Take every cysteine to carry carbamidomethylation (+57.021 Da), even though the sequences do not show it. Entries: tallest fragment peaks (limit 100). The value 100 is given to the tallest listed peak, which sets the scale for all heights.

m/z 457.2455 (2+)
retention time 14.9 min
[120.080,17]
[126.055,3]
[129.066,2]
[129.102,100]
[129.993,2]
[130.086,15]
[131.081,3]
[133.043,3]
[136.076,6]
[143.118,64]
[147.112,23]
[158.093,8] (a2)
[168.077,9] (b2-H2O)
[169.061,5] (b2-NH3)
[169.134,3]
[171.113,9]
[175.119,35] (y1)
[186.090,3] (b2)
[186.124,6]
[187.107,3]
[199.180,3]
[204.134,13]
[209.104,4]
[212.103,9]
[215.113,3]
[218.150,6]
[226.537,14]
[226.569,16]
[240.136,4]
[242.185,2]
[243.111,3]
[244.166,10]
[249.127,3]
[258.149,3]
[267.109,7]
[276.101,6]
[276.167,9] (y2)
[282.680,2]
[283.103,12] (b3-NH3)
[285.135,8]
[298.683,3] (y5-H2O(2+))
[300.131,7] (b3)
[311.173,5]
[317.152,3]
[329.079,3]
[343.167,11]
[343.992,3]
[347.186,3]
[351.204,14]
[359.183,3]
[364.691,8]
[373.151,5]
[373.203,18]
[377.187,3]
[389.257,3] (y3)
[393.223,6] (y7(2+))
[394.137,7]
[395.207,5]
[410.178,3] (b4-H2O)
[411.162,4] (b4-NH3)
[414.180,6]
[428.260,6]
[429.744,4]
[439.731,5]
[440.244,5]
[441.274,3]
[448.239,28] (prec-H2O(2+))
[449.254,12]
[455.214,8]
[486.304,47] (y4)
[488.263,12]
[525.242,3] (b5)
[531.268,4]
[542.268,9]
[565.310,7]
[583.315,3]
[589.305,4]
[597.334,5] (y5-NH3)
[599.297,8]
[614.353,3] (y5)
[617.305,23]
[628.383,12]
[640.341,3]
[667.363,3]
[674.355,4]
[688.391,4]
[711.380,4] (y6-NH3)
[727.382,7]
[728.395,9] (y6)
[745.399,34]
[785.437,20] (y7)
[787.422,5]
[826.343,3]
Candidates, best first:
#1 QGNQPLTR	99%
Mods: none; Molecular formula: C37H64N14O13; Theoretical neutral mass: 912.4777 Da; Error: -1.4 ppm; Explained intensity: 25%; Bonds covered: 7 of 7; Source protein: SLH domain-containing protein (CBS1_03115, A0ABX5QR65); Cleavage: one end was not made by the enzyme

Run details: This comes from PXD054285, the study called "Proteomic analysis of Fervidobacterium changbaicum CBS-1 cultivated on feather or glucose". Taxon: Fervidobacterium changbaicum. Conditions of this sample: strain: CBS-1; genome: CP026721. Proteolysis: trypsin. Instrument used: Orbitrap Exploris 480.